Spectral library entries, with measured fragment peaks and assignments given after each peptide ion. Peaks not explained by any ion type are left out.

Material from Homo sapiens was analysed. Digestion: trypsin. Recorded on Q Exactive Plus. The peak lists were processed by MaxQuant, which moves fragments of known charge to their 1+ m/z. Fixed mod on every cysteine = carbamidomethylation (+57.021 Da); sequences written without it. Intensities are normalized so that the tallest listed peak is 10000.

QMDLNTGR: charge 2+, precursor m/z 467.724
mz[101.071]=1104 "a1"
mz[175.119]=2040 "y1"
mz[232.110]=753 "a2"
mz[232.140]=739 "y2"
mz[242.095]=638 "b2-18"
mz[243.079]=413 "b2-17"
mz[333.186]=1809 "y3"
mz[357.121]=289 "b3-18"
mz[358.106]=1193 "b3-17"
mz[429.219]=257 "y4-18"
mz[430.204]=1090 "y4-17"
mz[447.230]=4835 "y4"
mz[458.718]=10000 "p-18^2"
mz[560.312]=1795 "y5"
mz[675.340]=5502 "y6"
mz[806.375]=718 "y7"
Certainty: very strong

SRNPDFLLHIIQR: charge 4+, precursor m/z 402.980
mz[110.071]=3293 "imm H"
mz[120.080]=4045 "imm F"
mz[175.120]=392 "y1"
mz[233.165]=656 "FL-28 internal"
mz[244.140]=602 "b2"
mz[251.149]=1049 "LH internal"
mz[261.160]=959 "FL internal"
mz[358.183]=10000 "b3"
mz[416.262]=3518 "y3"
mz[417.912]=1611 "y10^3"
mz[446.792]=1635 "y7^2"
mz[529.345]=4150 "y4"
mz[570.262]=436 "b5"
mz[577.834]=814 "y9^2"
mz[666.403]=9370 "y5"
mz[779.487]=4927 "y6"
mz[1039.638]=4934 "y8"
Certainty: very strong

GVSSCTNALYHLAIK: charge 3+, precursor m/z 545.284
mz[110.072]=1168 "imm H"
mz[129.102]=10000 "a2"
mz[130.086]=776 "y1-17"
mz[133.043]=1025 "imm C(cam)"
mz[136.076]=1041 "imm Y"
mz[147.113]=1603 "y1"
mz[157.097]=2996 "b2"
mz[226.118]=566 "b3-18"
mz[331.233]=380 "y3"
mz[652.347]=1212 "y11^2"
mz[695.856]=314 "y12^2"
mz[744.436]=1004 "y6"
mz[928.549]=375 "y8"
mz[1042.599]=317 "y9"
mz[1285.613]=1202 "b12-18"
mz[1460.710]=912 "y13-17"
mz[1477.741]=4272 "y13"
Certainty: very strong

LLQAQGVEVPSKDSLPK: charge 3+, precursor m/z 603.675
mz[101.071]=2159 "imm Q"
mz[102.055]=317 "imm E"
mz[129.102]=2133 "y1-18"
mz[172.108]=290 "QA-28 internal"
mz[199.180]=6831 "a2"
mz[200.103]=929 "QA internal"
mz[201.124]=561 "SL internal"
mz[226.154]=290 "y2-18"
mz[227.175]=2333 "b2"
mz[242.150]=581 "LQ internal"
mz[244.165]=3320 "y2"
mz[286.140]=324 "GVE internal"
mz[313.187]=365 "LQA internal"
mz[328.161]=345 "QAQ internal"
mz[355.234]=974 "b3"
mz[426.274]=240 "b4"
mz[444.282]=242 "y4"
mz[565.978]=249 "y16^3"
mz[848.456]=2178 "y16^2"
mz[871.489]=10000 "y8"
mz[970.559]=880 "y9"
mz[1099.599]=2241 "y10"
mz[1255.680]=5498 "y12"
mz[1366.722]=2695 "y13-17"
mz[1383.756]=1495 "y13"
mz[1454.784]=5166 "y14"
mz[1564.835]=3752 "y15-18"
mz[1582.849]=6392 "y15"
Certainty: very strong